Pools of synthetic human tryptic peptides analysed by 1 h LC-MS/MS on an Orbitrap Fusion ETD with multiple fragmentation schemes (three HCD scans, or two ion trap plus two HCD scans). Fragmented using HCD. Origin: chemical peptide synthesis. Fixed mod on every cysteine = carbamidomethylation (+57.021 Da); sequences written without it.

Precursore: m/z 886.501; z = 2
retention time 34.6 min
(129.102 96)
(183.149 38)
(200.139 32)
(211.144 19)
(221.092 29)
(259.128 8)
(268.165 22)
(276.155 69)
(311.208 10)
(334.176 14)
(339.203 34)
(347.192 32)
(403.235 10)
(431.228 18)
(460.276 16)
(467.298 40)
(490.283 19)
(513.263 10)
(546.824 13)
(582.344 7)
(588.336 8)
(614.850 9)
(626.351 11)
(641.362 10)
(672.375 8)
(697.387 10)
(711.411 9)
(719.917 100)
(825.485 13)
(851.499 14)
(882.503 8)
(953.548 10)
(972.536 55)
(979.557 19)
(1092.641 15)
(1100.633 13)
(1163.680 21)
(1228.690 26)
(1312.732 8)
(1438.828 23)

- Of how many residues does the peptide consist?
  Length: 17 residues.

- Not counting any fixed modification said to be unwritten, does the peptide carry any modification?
  No, there is none to report.

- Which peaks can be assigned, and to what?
  int. IP-CO 183.149; int. AK 200.139; int. IP 211.144; b2 221.092; y2-NH3 259.128; int. GIP 268.165; y2 276.155; b3 334.176; int. PIGA 339.203; y3 347.192; a4 403.235; b4 431.228; y4 460.276; int. PIGAK 467.298; y5 588.336; y12++ 614.850; int. PTSVQL 626.351; b7 672.375; y14++ 719.917; y9 972.536; y10 1100.633; y12 1228.690; b13 1312.732; y14 1438.828

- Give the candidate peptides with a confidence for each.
  YGIPIGAKPTSVQLAKE
Conf.: 99%
Not ruled out: none found

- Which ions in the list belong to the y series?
  y2, y3, y4, y5, y9, y10, y12 and y14.

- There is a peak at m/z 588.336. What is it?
  That's y5 at m/z 588.336, in other words the last 5 residues (QLAKE), charge 1+.